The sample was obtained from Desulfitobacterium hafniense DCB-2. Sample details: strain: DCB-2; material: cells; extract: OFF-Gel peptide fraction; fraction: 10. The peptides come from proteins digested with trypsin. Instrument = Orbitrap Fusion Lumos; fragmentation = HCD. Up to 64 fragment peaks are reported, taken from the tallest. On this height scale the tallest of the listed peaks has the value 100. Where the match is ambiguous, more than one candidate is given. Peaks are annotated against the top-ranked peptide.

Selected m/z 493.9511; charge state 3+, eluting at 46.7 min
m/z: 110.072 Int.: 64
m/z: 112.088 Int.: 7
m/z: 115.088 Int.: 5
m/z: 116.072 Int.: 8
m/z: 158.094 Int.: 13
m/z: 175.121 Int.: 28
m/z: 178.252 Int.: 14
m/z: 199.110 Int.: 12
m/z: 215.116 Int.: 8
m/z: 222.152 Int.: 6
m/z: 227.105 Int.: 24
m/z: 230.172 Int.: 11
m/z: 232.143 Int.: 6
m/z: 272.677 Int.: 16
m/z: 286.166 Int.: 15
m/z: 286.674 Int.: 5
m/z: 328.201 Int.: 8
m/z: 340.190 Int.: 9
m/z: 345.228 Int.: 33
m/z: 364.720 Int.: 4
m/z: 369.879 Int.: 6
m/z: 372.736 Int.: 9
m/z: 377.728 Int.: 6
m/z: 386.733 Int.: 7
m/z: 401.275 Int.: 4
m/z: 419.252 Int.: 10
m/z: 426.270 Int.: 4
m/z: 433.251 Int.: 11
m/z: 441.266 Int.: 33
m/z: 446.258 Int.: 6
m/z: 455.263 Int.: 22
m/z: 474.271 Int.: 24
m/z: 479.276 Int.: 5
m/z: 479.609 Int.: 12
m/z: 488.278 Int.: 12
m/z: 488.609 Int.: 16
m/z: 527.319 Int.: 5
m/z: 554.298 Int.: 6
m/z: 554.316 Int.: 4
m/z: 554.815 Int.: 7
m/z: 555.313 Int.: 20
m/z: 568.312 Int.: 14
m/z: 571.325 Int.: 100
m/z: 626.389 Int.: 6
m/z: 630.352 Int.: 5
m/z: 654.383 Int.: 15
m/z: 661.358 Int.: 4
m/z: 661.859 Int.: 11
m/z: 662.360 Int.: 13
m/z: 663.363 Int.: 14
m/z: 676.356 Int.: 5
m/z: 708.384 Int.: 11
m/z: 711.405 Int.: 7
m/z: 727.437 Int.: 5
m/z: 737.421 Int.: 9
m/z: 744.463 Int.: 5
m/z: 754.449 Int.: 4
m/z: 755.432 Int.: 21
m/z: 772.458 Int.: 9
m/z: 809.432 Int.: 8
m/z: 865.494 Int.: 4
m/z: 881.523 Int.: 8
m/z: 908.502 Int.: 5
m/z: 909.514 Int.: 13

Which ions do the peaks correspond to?
571.325: y5, 110.072: immonium H, 345.228: y3, 175.121: y1, 227.105: internal PE, 474.271: y4, 455.263: b6^2, 755.432: b5-NH3, 555.313: b3-NH3, 488.609: parent-NH3^3 iso1, 286.166: y5^2, 654.383: b4-NH3, 568.312: b8^2, 909.514: b6, 158.094: y1-NH3, 199.110: internal PE-CO, 488.278: parent-NH3^3, 230.172: tag ion, 708.384: y6, 772.458: b5, 340.190: internal PEL, 881.523: a6, 809.432: y7, 215.116: y2-NH3, 328.201: y3-NH3, 386.733: b5^2, 112.088: immonium R-NH3, 377.728: b5-H2O^2, 232.143: y2, 554.298: y5-NH3, 446.258: b6-H2O^2, 222.152: b2^2, 286.674: b3^2, 744.463: a5, 908.502: y8, 754.449: b5-H2O, 426.270: b2-NH3

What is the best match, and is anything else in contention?
[TMT6plex]-GREVTHPELGR
Certainty: 0.99

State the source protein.
Translation initiation factor IF-3 (infC, B8FZK0), residues 151 to 161.

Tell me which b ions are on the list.
b2, b3, b5, b6 and b8.

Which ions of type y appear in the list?
y1, y2, y3, y4, y5, y6, y7 and y8.